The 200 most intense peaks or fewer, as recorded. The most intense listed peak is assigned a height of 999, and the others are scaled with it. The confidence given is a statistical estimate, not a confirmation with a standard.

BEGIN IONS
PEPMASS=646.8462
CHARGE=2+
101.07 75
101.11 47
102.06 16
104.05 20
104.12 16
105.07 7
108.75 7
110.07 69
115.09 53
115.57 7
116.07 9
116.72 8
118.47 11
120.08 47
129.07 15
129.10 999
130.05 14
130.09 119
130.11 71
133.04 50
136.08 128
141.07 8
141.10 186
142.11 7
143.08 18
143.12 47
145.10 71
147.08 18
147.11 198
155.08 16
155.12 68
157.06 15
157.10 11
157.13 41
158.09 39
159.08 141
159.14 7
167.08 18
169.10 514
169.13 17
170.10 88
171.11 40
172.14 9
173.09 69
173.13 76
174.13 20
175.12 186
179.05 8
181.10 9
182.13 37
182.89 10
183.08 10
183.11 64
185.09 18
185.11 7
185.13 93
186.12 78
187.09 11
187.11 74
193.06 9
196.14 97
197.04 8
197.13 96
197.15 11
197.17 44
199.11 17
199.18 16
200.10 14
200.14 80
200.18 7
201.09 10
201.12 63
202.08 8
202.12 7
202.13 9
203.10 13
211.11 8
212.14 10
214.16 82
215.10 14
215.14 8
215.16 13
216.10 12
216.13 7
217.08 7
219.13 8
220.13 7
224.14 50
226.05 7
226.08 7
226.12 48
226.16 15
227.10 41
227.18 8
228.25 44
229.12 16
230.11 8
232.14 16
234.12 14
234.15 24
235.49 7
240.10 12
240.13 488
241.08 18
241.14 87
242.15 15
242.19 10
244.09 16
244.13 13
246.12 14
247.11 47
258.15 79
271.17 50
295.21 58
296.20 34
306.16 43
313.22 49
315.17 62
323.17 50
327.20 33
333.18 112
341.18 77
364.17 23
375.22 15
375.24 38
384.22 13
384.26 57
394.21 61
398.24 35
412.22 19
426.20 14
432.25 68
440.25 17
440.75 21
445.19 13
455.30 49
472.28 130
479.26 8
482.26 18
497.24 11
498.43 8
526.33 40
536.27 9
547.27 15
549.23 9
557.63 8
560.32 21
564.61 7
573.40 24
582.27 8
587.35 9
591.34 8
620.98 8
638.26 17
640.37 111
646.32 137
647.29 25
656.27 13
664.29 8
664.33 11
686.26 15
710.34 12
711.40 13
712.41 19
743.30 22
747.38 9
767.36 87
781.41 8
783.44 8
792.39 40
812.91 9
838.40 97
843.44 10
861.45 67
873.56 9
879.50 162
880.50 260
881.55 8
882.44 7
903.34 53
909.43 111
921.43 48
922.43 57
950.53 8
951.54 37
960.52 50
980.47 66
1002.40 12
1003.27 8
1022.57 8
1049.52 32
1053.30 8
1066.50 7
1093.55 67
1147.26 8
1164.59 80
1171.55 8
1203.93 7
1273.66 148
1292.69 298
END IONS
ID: KALAAAGYDVE[Carbamidomethyl]K - probable, 90%
Modified residues: carbamidomethylation on E11; Matched intensity: 34%; Bonds covered: 11 of 11; Measured neutral mass: 1291.678 Da; Residues the ladder does not order: none
Fragment assignments:
101.11: a1
129.10: y1-H2O
130.09: y1-NH3
130.11: y1-H2O+i
136.08: imm. Y
147.11: y1
172.14: a2
182.13: b2-H2O
183.11: b2-NH3
200.10: AAG internal
200.14: b2
295.21: b3-H2O
296.20: b3-NH3
313.22: b3
315.17: y2-H2O
327.20: ALAA internal
333.18: y2
384.26: b4
432.25: y3
455.30: b5
526.33: b6
547.27: y4
710.34: y5
767.36: y6
838.40: y7
843.44: b9-H2O
861.45: b9
909.43: y8
960.52: b10
980.47: y9
1093.55: y10
1164.59: y11
1292.69: prec

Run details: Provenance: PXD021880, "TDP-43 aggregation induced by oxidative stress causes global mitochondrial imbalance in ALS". This one is from Mus musculus. Peptides were generated by digestion with trypsin. Instrument of acquisition: Q Exactive HF. Note that fragments of known charge are reported as if singly charged.